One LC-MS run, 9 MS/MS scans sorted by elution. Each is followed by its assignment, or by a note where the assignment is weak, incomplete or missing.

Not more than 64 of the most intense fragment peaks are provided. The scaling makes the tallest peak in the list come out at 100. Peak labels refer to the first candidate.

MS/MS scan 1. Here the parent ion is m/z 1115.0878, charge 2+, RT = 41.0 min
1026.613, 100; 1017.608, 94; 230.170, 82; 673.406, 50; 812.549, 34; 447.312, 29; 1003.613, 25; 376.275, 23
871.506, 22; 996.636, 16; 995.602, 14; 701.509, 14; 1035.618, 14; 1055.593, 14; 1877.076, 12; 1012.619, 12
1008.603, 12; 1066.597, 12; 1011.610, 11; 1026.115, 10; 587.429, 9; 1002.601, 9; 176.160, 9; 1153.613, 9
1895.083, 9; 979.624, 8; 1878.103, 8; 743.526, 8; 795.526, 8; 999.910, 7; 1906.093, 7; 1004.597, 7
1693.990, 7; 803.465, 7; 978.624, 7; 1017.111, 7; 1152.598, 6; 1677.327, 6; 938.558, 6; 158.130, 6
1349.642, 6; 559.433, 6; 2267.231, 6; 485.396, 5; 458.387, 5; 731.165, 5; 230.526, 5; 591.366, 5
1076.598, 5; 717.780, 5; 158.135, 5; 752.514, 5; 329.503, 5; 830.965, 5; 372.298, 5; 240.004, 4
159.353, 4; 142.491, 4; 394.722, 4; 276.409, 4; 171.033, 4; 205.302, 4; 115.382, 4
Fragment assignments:
- y1+ +K(+229.16), 376.275
- y2+ +A, 447.312
- y4+ +PE, 673.406
- y6+ +PT, 871.506
- y8+ +PS, 1055.593
- b1+ +(+229.16)-K(+229.16), 587.429
- b2+ +R, 743.526
- b3-H3PO4+, 812.549
- b5-H3PO4+, 1076.598
- a1+, 559.433
- intact tag, 230.170
Call: (+229.16)-K(+229.16)RS(+79.97)PS(+79.97)PSPTPEAK(+229.16) (probable, 95%)
Elemental formula: C83[13C]12H162N21[15N]3O32P2

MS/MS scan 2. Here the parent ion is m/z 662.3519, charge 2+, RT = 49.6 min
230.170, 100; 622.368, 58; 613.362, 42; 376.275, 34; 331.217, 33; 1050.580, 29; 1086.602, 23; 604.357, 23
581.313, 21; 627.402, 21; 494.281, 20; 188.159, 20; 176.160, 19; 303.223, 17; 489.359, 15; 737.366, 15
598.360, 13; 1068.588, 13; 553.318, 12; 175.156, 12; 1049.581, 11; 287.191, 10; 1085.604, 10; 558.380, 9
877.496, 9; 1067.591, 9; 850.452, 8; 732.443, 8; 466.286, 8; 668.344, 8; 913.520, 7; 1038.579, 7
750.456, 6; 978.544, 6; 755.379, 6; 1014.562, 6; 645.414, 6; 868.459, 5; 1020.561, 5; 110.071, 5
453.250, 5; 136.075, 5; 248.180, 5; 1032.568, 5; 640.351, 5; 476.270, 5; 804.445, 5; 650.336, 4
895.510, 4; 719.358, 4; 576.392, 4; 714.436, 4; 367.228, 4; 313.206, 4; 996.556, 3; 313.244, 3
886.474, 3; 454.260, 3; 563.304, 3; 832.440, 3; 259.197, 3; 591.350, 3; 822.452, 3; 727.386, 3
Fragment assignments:
- y1+ +K(+229.16), 376.275
- y2+ +L, 489.359
- b1+ +(+229.16)-T, 331.217
- b2+ +Y, 494.281
- b3+ +S, 581.313
- b4+ +S, 668.344
- y3-H3PO4+, 558.380
- y4-H3PO4+, 645.414
- y5-H3PO4+, 732.443
- y6-H3PO4+, 895.510
- b2-H2O+, 476.270
- b3-H2O+, 563.304
- b4-H2O+, 650.336
- b5-H3PO4+, 737.366
- b6-H3PO4+, 850.452
- a1+, 303.223
- a2+, 466.286
- a3+, 553.318
- a4+, 640.351
- prec-H3PO4++, 613.362
- Y immonium, 136.075
- intact tag, 230.170
Call: (+229.16)-TYSSS(+79.97)LK(+229.16) (favoured, 80%); alternatively (+229.16)-TYSS(+79.97)SLK(+229.16) (outside chance, 20%)
Localization is not certain.

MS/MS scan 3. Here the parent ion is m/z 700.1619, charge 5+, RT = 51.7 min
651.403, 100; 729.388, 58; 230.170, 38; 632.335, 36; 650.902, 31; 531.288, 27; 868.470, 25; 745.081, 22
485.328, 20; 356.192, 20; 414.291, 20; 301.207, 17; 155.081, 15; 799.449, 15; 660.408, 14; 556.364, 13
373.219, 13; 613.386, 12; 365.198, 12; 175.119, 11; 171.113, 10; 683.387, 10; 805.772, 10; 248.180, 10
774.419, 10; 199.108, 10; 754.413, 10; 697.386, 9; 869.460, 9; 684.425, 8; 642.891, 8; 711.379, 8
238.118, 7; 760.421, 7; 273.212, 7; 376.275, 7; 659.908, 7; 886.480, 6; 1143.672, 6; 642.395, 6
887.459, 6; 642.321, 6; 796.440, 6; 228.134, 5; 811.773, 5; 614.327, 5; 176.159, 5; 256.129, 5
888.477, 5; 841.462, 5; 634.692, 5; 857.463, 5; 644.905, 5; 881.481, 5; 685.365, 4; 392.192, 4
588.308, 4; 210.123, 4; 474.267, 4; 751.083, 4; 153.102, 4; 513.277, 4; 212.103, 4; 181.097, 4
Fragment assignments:
- y1+ +R, 175.119
- y3+ +PT, 373.219
- y4+ +T, 474.267
- y5+ +G, 531.288
- y6+ +T, 632.335
- y7+ +P, 729.388
- y7++, 365.198
- y9+ +GT, 887.459
- b1+ +(+229.16)-A, 301.207
- b2+ +L, 414.291
- b3+ +A, 485.328
- b4+ +A, 556.364
- b5+ +G, 613.386
- b6+ +A, 684.425
- b7+ +D, 799.449
- b8+ +S, 886.480
- y3-NH3+, 356.192
- y5-H2O+, 513.277
- y6-H2O+, 614.327
- y7-H2O+, 711.379
- b8-H2O+, 868.470
- b13-H2O++, 841.462
- a1+, 273.212
- PG internal, 155.081
- TP-CO internal, 171.113
- TP-H2O internal, 181.097
- TP internal, 199.108
- GPG internal, 212.103
- PGT-H2O internal, 238.118
- PGT internal, 256.129
- intact tag, 230.170
Call: (+229.16)-ALAAGADSPK(+229.16)TEEARPS(+79.97)PAPGPGTPTGTPTR (uncertain, 40%); alternatively (+229.16)-ALAAGADSPK(+229.16)T(+79.97)EEARPSPAPGPGTPTGTPTR (outside chance, 25%); alternatively (+229.16)-ALAAGADS(+79.97)PK(+229.16)TEEARPSPAPGPGTPTGTPTR (outside chance, 20%); alternatively (+229.16)-ALAAGADSPK(+229.16)TEEARPSPAPGPGT(+79.97)PTGTPTR (outside chance, 10%)
Localization is not certain.

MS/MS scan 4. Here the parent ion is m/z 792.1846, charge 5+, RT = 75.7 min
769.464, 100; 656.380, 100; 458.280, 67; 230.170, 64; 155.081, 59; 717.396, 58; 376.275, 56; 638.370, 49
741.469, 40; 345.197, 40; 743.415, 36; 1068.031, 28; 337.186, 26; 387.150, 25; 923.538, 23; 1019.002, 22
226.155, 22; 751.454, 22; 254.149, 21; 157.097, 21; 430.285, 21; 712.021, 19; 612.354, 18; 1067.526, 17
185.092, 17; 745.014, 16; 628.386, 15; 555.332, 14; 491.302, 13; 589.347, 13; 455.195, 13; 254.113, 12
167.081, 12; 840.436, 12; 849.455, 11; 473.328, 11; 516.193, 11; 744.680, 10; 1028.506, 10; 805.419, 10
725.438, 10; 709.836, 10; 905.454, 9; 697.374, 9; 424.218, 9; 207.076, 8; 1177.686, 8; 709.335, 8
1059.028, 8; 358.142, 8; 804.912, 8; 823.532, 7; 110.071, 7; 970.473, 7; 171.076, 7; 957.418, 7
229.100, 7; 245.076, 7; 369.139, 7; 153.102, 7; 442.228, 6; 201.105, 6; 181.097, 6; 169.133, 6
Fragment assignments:
- y1+ +K(+229.16), 376.275
- y2+ +D, 491.302
- y4+ +PE, 717.396
- y17+++, 744.680
- b1+ +(+229.16)-D, 345.197
- b2+ +L, 458.280
- b3+ +P, 555.332
- b4+ +T, 656.380
- b5+ +I, 769.464
- b7+ +PG, 923.538
- y10-H3PO4++, 697.374
- y12-H3PO4++, 804.912
- y13-H3PO4++, 840.436
- y15-H3PO4++, 970.473
- y16-H3PO4++, 1019.002
- y17-H3PO4++, 1067.526
- b4-H2O+, 638.370
- b5-H2O+, 751.454
- a2+, 430.285
- a4+, 628.386
- a5+, 741.469
- PG internal, 155.081
- GV internal, 157.097
- SP-H2O internal, 167.081
- SP internal, 185.092
- PM-CO internal, 201.105
- PM internal, 229.100
- DE internal, 245.076
- PGV internal, 254.149
- PME internal, 358.142
- PSSD internal, 387.150
- PGVTS internal, 442.228
- EPPM internal, 455.195
- PSSDE internal, 516.193
- H immonium, 110.071
- intact tag, 230.170
- y17+++ M+1, 745.014
- y12-H3PO4++ M+1, 805.419
- y17-H3PO4++ M+1, 1068.031
Call: (+229.16)-DLPTIPGVTSPSSDEPPMEASQSHLRNS(+79.97)PEDK(+229.16) (favoured, 70%); alternatively (+229.16)-DLPTIPGVTSPSSDEPPMEASQS(+79.97)HLRNSPEDK(+229.16) (outside chance, 15%)
Localization is not certain.

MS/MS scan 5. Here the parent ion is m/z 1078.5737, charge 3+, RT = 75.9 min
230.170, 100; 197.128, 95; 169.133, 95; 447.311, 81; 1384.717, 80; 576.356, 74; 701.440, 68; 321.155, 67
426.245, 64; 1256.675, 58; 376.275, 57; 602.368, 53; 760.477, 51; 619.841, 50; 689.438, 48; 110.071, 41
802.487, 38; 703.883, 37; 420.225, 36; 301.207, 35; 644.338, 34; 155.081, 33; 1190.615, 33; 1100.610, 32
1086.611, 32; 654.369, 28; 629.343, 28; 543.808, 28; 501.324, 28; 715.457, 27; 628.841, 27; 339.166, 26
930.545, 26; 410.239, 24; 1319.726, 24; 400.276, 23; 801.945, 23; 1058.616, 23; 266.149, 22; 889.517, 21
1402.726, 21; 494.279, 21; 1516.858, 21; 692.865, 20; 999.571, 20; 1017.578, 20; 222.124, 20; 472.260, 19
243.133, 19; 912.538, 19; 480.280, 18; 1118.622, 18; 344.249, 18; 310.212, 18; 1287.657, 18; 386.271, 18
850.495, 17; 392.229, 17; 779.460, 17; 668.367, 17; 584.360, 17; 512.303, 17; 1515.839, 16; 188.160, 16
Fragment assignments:
- y1+ +K(+229.16), 376.275
- y2+ +A, 447.311
- y3+ +E, 576.356
- y4+ +I, 689.438
- y5+ +A, 760.477
- y6+ +E, 889.517
- y10+, 1319.726
- y12+ +PV, 1515.839
- b1+ +(+229.16)-R, 386.271
- b7++, 494.279
- b8+ +V, 1086.611
- b8++, 543.808
- b10-H3PO4+, 1256.675
- b10-H3PO4++, 628.841
- a8+, 1058.616
- PAP internal, 266.149
- PVI internal, 310.212
- intact tag, 230.170
- b10-H3PO4++ M+1, 629.343
Call: (+229.16)-RPSTSQTVST(+79.97)PAPVPVIESTEAIEAK(+229.16) (favoured, 75%); alternatively (+229.16)-RPSTSQTVS(+79.97)TPAPVPVIESTEAIEAK(+229.16) (outside chance, 15%)
Localization is not certain.

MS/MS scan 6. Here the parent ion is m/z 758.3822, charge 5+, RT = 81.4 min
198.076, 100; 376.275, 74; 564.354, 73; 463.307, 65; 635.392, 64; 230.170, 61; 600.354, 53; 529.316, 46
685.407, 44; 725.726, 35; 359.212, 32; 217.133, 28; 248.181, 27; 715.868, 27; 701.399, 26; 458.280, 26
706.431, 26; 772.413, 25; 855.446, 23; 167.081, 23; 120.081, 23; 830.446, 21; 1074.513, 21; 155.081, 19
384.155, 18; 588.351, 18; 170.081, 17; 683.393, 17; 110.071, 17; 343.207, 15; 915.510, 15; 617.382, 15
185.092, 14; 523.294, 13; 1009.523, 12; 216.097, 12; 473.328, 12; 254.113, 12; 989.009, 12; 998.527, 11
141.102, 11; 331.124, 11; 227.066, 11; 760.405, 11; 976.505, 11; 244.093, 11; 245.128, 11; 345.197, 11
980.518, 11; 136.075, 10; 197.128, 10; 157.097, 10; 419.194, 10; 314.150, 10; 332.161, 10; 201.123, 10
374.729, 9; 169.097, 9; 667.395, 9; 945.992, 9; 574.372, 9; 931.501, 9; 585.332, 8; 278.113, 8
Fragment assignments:
- y1+ +K(+229.16), 376.275
- y2+ +S, 463.307
- y3+ +T, 564.354
- y4+ +A, 635.392
- y5+ +A, 706.431
- b1+ +(+229.16)-E, 359.212
- b2+ +V, 458.280
- b3+ +A, 529.316
- b4+ +A, 600.354
- b5+ +T, 701.399
- b6+ +E, 830.446
- b8+ +ED, 1074.513
- b11++ +VTR, 715.868
- b12++ +L, 772.413
- y4-H2O+, 617.382
- y7-H2O+, 931.501
- b5-H2O+, 683.393
- b14-H3PO4++, 855.446
- SP-CO internal, 157.097
- SP-H2O internal, 167.081
- SP internal, 185.092
- VT internal, 201.123
- SQ internal, 216.097
- PF-CO internal, 217.133
- QD internal, 244.093
- PF internal, 245.128
- SPF-H2O internal, 314.150
- SQD internal, 331.124
- SPF internal, 332.161
- SPFS internal, 419.194
- F immonium, 120.081
- intact tag, 230.170
Call: (+229.16)-EVAATEEDVTRLPS(+79.97)PTSPFSSLSQDQAATSK(+229.16) (favoured, 75%); alternatively (+229.16)-EVAATEEDVTRLPSPTS(+79.97)PFSSLSQDQAATSK(+229.16) (outside chance, 10%)
Localization is not certain.

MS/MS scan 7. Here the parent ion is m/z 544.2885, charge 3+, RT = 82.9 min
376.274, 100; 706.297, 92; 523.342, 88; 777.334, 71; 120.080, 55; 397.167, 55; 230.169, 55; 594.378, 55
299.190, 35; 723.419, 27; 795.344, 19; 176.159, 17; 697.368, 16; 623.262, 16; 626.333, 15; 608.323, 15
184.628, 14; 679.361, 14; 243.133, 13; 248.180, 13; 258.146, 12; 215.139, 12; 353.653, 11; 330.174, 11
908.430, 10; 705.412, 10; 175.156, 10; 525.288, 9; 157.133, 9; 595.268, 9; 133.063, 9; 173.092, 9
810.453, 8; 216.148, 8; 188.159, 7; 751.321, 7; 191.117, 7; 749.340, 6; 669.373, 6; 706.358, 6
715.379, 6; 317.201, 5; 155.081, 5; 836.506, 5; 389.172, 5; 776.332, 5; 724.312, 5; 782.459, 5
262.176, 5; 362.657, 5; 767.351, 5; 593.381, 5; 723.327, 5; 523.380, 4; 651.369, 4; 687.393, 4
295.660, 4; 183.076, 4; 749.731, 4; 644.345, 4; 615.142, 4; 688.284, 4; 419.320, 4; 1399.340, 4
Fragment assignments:
- y1+ +K(+229.16), 376.274
- y2+ +F, 523.342
- y2++, 262.176
- y3+ +A, 594.378
- y4+ +E, 723.419
- y5+ +L, 836.506
- b1+ +(+229.16)-S(+79.97), 397.167
- b3+ +PE, 623.262
- b4+ +T, 724.312
- b5+ +A, 795.344
- b6+ +L, 908.430
- y4-H2O+, 705.412
- b3-H3PO4+, 525.288
- b4-H3PO4+, 626.333
- b4-H2O+, 706.297
- b5-H3PO4+, 697.368
- b5-H2O+, 777.334
- b6-H3PO4+, 810.453
- a3+, 595.268
- a5+, 767.351
- TA-H2O internal, 155.081
- TA internal, 173.092
- LE-CO internal, 215.139
- LE internal, 243.133
- F immonium, 120.080
- intact tag, 230.169
Call: (+229.16)-S(+79.97)PETALEAFK(+229.16) (secure, 99%)
Elemental formula: C65[13C]8H118N13[15N]2O24P

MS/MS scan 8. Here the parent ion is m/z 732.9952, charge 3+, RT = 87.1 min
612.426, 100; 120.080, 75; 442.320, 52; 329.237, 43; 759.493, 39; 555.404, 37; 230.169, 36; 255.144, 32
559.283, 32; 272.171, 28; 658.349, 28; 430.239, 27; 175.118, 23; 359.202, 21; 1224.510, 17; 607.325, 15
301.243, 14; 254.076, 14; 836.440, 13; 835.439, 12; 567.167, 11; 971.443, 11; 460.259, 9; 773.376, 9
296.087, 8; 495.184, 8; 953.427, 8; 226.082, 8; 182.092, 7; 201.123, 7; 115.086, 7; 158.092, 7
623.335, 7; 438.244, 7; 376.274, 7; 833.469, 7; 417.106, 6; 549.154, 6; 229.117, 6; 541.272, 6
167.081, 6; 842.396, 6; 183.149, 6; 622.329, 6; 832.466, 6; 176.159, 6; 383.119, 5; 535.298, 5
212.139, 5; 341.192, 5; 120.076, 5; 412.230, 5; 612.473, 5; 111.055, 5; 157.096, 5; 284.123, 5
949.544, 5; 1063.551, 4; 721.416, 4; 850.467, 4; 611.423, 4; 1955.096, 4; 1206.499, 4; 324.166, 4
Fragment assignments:
- y1+ +R, 175.118
- y2+ +P, 272.171
- y3+ +S, 359.202
- y4+ +A, 430.239
- y5+ +E, 559.283
- y6+ +V, 658.349
- y7+ +D, 773.376
- b1+ +(+229.16)-V, 329.237
- b2+ +L, 442.320
- b3+ +L, 555.404
- b4+ +G, 612.426
- b5+ +F, 759.493
- y1-NH3+, 158.092
- y2-NH3+, 255.144
- y3-H2O+, 341.192
- y4-H2O+, 412.230
- y5-H2O+, 541.272
- y8-H3PO4+, 842.396
- y9-H3PO4+, 971.443
- a1+, 301.243
- VE-CO internal, 201.123
- VE internal, 229.117
- F immonium, 120.080
- intact tag, 230.169
Call: (+229.16)-VLLGFSS(+79.97)DES(+79.97)DVEASPR (favoured, 65%); alternatively (+229.16)-VLLGFS(+79.97)SDES(+79.97)DVEASPR (outside chance, 30%)
Localization is not certain.

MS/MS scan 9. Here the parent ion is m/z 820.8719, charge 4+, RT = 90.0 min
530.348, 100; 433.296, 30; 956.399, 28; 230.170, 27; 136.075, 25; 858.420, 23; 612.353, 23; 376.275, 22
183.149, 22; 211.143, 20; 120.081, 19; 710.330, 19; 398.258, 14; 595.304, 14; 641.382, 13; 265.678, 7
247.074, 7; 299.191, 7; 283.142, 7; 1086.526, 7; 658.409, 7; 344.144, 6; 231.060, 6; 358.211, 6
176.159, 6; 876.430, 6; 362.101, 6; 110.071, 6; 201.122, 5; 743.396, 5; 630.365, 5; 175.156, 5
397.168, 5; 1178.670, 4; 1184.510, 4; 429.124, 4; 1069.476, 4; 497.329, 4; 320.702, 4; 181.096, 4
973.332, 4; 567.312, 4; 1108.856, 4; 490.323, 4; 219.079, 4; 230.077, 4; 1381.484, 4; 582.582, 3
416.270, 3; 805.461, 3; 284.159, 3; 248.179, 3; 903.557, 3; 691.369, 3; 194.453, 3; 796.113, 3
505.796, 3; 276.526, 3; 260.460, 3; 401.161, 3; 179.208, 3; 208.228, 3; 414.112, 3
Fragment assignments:
- y1+ +K(+229.16), 376.275
- y2+ +G, 433.296
- y3+ +P, 530.348
- y3++, 265.678
- y4+ +Q, 658.409
- y8+, 1178.670
- b1+ +(+229.16)-S(+79.97), 397.168
- b3+ +VV, 595.304
- b4+ +D, 710.330
- b6+ +MD, 956.399
- b7+ +L, 1069.476
- b8+ +D, 1184.510
- y2-NH3+, 416.270
- y4-NH3+, 641.382
- b2-H3PO4+, 398.258
- b3-H3PO4+, 497.329
- b4-H3PO4+, 612.353
- b5-H3PO4+, 743.396
- b6-H3PO4+, 858.420
- b8-H3PO4+, 1086.526
- a3+, 567.312
- PL-CO internal, 183.149
- PL internal, 211.143
- DM-CO internal, 219.079
- DN internal, 230.077
- DD internal, 231.060
- DM internal, 247.074
- DLD internal, 344.144
- PLF internal, 358.211
- DMD internal, 362.101
- F immonium, 120.081
- Y immonium, 136.075
- intact tag, 230.170
Call: (+229.16)-S(+79.97)VVDMDLDDTDDGDDNAPLFYQPGK(+229.16) (secure, 99%)
Elemental formula: C132[13C]8H213N30[15N]2O54PS

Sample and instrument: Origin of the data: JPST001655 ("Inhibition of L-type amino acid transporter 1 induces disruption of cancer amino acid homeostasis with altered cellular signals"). The sample under study is from Homo sapiens. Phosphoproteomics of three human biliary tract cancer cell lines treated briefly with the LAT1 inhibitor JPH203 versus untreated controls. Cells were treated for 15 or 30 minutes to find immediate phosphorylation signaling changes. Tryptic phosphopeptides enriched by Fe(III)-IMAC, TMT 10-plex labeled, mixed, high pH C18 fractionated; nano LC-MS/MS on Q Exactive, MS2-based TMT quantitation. The sample: material: biliary tract cancer cells; strain: KKU-213; time: 30 min; extract: Fe(III)-IMAC phosphopeptide enrichment. The proteins had been digested by trypsin. Mass spectrometer: Q Exactive.